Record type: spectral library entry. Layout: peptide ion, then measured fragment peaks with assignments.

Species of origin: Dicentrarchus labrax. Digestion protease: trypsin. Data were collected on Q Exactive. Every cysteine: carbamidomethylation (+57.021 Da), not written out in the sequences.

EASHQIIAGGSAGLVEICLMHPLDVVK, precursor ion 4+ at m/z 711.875
1. 196.767[0.13]
2. 197.128[0.35]
3. 201.123[0.18] internal VE-CO
4. 215.139[0.36]
5. 216.098[0.29] internal GSA
6. 229.118[0.39] internal VE
7. 233.165[0.17]
8. 242.150[0.23] internal QI
9. 246.181[0.17] y2
10. 255.109[0.26]
11. 259.093[0.16]
12. 261.159[0.14]
13. 270.181[0.13] internal GLV
14. 274.122[0.17] internal IC
15. 310.213[0.21]
16. 340.199[0.14]
17. 342.202[0.17] internal LVE
18. 345.249[0.19] y3
19. 385.152[0.12] internal EIC-H2O
20. 387.204[0.16] internal ICL
21. 399.223[0.14] internal GLVE
22. 403.164[0.21] internal EIC
23. 405.163[0.13] internal CLM
24. 425.240[0.18] internal PLDV
25. 436.039[0.13]
26. 442.720[0.15]
27. 517.255[0.20] b11-H2O(2+)
28. 529.769[0.13]
29. 535.226[0.42] b5-H2O
30. 548.352[0.14]
31. 553.236[0.76] b5
32. 648.309[0.48] b6-H2O
33. 662.859[0.25] y11(2+)
34. 666.319[0.98] b6
35. 670.412[1.00] y6
36. 706.321[0.14]
37. 724.366[0.13]
38. 727.381[0.24] y12(2+)
39. 761.393[0.36] b7-H2O
40. 776.909[0.24] y13(2+)
41. 779.405[0.56] b7
42. 789.463[0.17] y7-H2O
43. 807.472[0.54] y7
44. 832.430[0.14] b8-H2O
45. 840.085[0.14]
46. 850.442[0.31] b8
47. 861.970[0.15] y15(2+)
48. 862.453[0.14]
49. 938.514[0.49] y8
50. 964.484[0.16] b10
51. 1051.603[0.19] y9
52. 1059.526[0.14]
53. 1124.531[0.17]
54. 1137.917[0.13]
55. 1179.576[0.31] b13
56. 1208.581[0.16]
57. 1211.623[0.54] y10
58. 1324.709[0.29] y11
59. 1453.756[0.32] y12
60. 1553.827[0.18]
61. 1747.701[0.14]
62. 2392.256[0.12]
63. 2849.486[0.14]
64. 2855.553[0.14]
How sure: 0.99

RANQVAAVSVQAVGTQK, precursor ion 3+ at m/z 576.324
1. 119.050[0.10]
2. 129.103[0.15] y1-H2O
3. 136.076[0.42]
4. 143.118[0.10]
5. 147.113[0.15] y1
6. 159.113[0.16] internal VS-CO
7. 175.119[0.26]
8. 187.108[0.16] internal VS
9. 207.113[0.23]
10. 228.134[0.12] internal QV
11. 235.627[0.09] b4(2+)
12. 240.134[0.27]
13. 257.161[0.16] y2-H2O
14. 258.145[0.19] y2-NH3
15. 275.171[0.10] y2
16. 285.161[0.16] b5(2+)
17. 299.172[0.12] internal QVA
18. 315.166[0.09] internal SVQ
19. 320.680[0.09] b6(2+)
20. 355.070[0.09]
21. 356.199[0.15] b7(2+)
22. 366.140[0.15]
23. 376.219[0.16] y3
24. 386.203[0.11] internal SVQA
25. 402.283[0.11]
26. 409.220[0.11]
27. 415.231[0.13] y4-H2O
28. 433.241[0.43] y4
29. 449.248[0.09] b9(2+)
30. 470.248[0.42] b4
31. 495.183[0.13]
32. 531.326[0.19]
33. 532.309[0.40] y5
34. 538.261[0.15]
35. 541.321[0.15] a5
36. 569.315[0.37] b5
37. 598.328[0.10] b12(2+)
38. 603.346[0.45] y6
39. 612.357[0.10] a6
40. 624.225[0.27]
41. 640.353[0.71] b6
42. 641.253[0.18]
43. 667.306[0.14]
44. 683.394[0.23] a7
45. 711.390[1.00] b7
46. 714.375[0.35] y7-NH3
47. 731.404[0.32] y7
48. 752.286[0.38]
49. 768.353[0.18]
50. 775.393[0.22]
51. 782.465[0.15] a8
52. 787.081[0.09]
53. 810.459[0.29] b8
54. 830.474[0.15] y8
55. 851.391[0.10]
56. 852.393[0.15]
57. 862.426[0.34]
58. 879.477[0.30] b9-H2O
59. 897.492[0.25] b9
60. 900.487[0.12] y9-NH3
61. 917.503[0.40] y9
62. 968.570[0.13] a10
63. 996.568[0.11] b10
64. 997.567[0.13] b10+i
How sure: 0.99

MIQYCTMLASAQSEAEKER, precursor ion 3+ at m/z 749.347
1. 159.076[0.09]
2. 160.806[0.08]
3. 171.439[0.08]
4. 172.115[0.46]
5. 175.119[0.24] y1
6. 176.573[0.09]
7. 185.165[0.42]
8. 205.101[0.10]
9. 213.160[0.26]
10. 213.911[0.09]
11. 217.137[1.00] a2
12. 242.150[0.19]
13. 245.132[0.26] b2
14. 249.159[0.10]
15. 264.134[0.11]
16. 271.418[0.09]
17. 292.130[0.09]
18. 371.195[0.09]
19. 373.191[0.20] b3
20. 410.825[0.08]
21. 427.160[0.15]
22. 432.257[0.16] y3
23. 457.252[0.14]
24. 461.207[0.09]
25. 528.288[0.12]
26. 567.772[0.14] y10(2+)
27. 585.312[0.17]
28. 632.337[0.17] y5
29. 642.331[0.39]
30. 660.334[0.10]
31. 685.367[0.22]
32. 699.326[0.10]
33. 735.964[0.09]
34. 757.360[0.64]
35. 800.395[0.11]
36. 848.410[0.37] y7
37. 857.415[0.26]
38. 870.444[0.18]
39. 937.921[0.17]
40. 956.484[0.18]
41. 976.472[0.21] y8
42. 998.416[0.15]
43. 1001.952[0.11]
44. 1007.428[0.10]
45. 1047.508[0.21] y9
46. 1071.514[0.11]
47. 1084.550[0.12]
48. 1091.559[0.12]
49. 1134.540[0.68] y10
50. 1158.543[0.25]
51. 1205.576[0.60] y11
52. 1287.588[0.42]
53. 1318.655[0.16] y12
54. 1319.664[0.18] y12+i
55. 1449.695[0.12] y13
56. 1991.621[0.13]
How sure: 0.99

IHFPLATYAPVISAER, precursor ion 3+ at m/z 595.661
1. 129.102[0.23]
2. 130.065[0.07]
3. 130.086[0.08]
4. 136.076[0.90] immonium Y
5. 143.081[0.08]
6. 143.118[0.08]
7. 147.112[0.18]
8. 155.081[0.07] internal AT-H2O
9. 157.134[0.15] internal LA-CO
10. 159.091[0.10]
11. 159.113[0.11]
12. 169.133[0.29] internal PV-CO
13. 173.092[0.09] internal AT
14. 175.119[0.32] y1
15. 185.092[0.21]
16. 185.128[0.15] internal LA
17. 185.165[0.07]
18. 187.107[0.08]
19. 187.144[0.08]
20. 197.129[0.28] internal PV
21. 200.139[0.09]
22. 201.087[0.19] internal AE
23. 201.124[0.07] internal IS
24. 215.139[0.09]
25. 221.128[0.11]
26. 228.134[0.07]
27. 234.123[0.08]
28. 237.123[0.10]
29. 249.124[0.07]
30. 251.150[0.19] b2
31. 282.181[0.07] internal PLA
32. 302.134[0.10]
33. 314.134[0.20]
34. 355.069[0.13]
35. 357.067[0.18]
36. 398.219[0.33] b3
37. 401.286[0.07]
38. 462.231[0.18] y4
39. 502.333[0.15]
40. 572.282[0.15]
41. 574.356[0.09]
42. 575.315[0.47] y5
43. 603.382[0.19]
44. 608.352[0.09] b5
45. 621.370[0.07]
46. 674.374[0.17]
47. 692.409[0.15]
48. 723.384[0.07]
49. 731.440[0.43]
50. 748.435[0.07]
51. 758.361[0.28]
52. 762.437[0.37]
53. 771.435[1.00] y7
54. 780.440[0.16] b7
55. 791.477[0.14]
56. 842.471[0.10] y8
57. 862.479[0.08]
58. 875.520[0.08]
59. 905.429[0.10]
60. 943.503[0.07] b8
61. 949.510[0.07]
62. 1005.564[0.11]
63. 1006.471[0.16]
64. 1014.540[0.07] b9
How sure: 0.99

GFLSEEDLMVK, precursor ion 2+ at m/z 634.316
1. 102.055[0.05] immonium E
2. 104.053[0.03] immonium M
3. 110.072[0.05]
4. 120.081[0.63] immonium F
5. 129.102[0.10] y1-H2O
6. 130.086[0.09] y1-NH3
7. 136.076[0.07]
8. 147.113[0.17] y1
9. 155.118[0.02]
10. 159.092[0.02]
11. 173.128[0.08] internal LS-CO
12. 177.102[1.00] a2
13. 183.113[0.03] internal LS-H2O
14. 189.087[0.03] internal SE-CO
15. 199.071[0.02] internal SE-H2O
16. 199.108[0.03]
17. 201.123[0.13] internal LS
18. 203.121[0.02]
19. 205.097[0.57] b2
20. 213.087[0.03]
21. 217.082[0.07] internal SE
22. 227.102[0.02]
23. 228.170[0.02] y2-H2O
24. 229.118[0.03] internal DL
25. 233.164[0.04]
26. 245.077[0.02] internal ED
27. 245.132[0.03] internal LM
28. 246.181[0.14] y2
29. 273.160[0.05]
30. 283.143[0.02]
31. 312.155[0.02]
32. 318.181[0.09] b3
33. 328.114[0.02] internal SEE-H2O
34. 346.124[0.02] internal SEE
35. 356.108[0.02] internal EED-H2O
36. 358.160[0.07] internal EDL
37. 360.158[0.05] internal DLM
38. 374.118[0.04] internal EED
39. 377.222[0.18] y3
40. 405.213[0.03] b4
41. 441.197[0.02]
42. 443.139[0.04]
43. 461.151[0.10] internal SEED
44. 469.193[0.04]
45. 487.203[0.04] internal EEDL
46. 489.201[0.04] internal EDLM
47. 490.306[0.14] y4
48. 499.167[0.02]
49. 546.240[0.04]
50. 556.224[0.08]
51. 574.235[0.12]
52. 588.270[0.02]
53. 605.333[0.08] y5
54. 612.252[0.02]
55. 687.265[0.03]
56. 705.274[0.07]
57. 734.374[0.15] y6
58. 804.343[0.04]
59. 845.408[0.04] y7-H2O
60. 863.417[0.19] y7
61. 932.439[0.04] y8-H2O
62. 950.449[0.51] y8
63. 960.433[0.02]
64. 1063.534[0.12] y9
How sure: 0.99